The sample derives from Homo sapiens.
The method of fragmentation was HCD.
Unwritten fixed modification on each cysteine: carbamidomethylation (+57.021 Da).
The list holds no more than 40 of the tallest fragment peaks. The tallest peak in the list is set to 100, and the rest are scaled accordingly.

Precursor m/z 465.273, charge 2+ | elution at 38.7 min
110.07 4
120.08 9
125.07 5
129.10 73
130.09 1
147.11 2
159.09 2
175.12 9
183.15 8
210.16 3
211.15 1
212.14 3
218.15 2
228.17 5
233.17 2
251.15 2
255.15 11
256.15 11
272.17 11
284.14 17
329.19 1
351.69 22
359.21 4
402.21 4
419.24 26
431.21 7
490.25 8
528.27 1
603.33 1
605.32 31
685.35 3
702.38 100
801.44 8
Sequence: KVPWFPR (99%)
Molecular formula: C47H68N12O8; Calculated mass: 928.5283 Da; Backbone bonds with an ion: 6 of 6; Neutral mass: 928.531 Da; Stretches of unproven order: none
Assignments: 702.38 y5 | 605.32 y4 | 419.24 y3 | 351.69 y5(2+) | 284.14 int PW | 255.15 y2-NH3 | 272.17 y2 | 256.15 int PW-CO | 175.12 y1 | 120.08 imm(F) | 801.44 y6 | 431.21 int PWF | 228.17 b2 | 402.21 y3-NH3 | 685.35 y5-NH3 | 210.16 b2-H2O | 159.09 imm(W) | 211.15 b2-NH3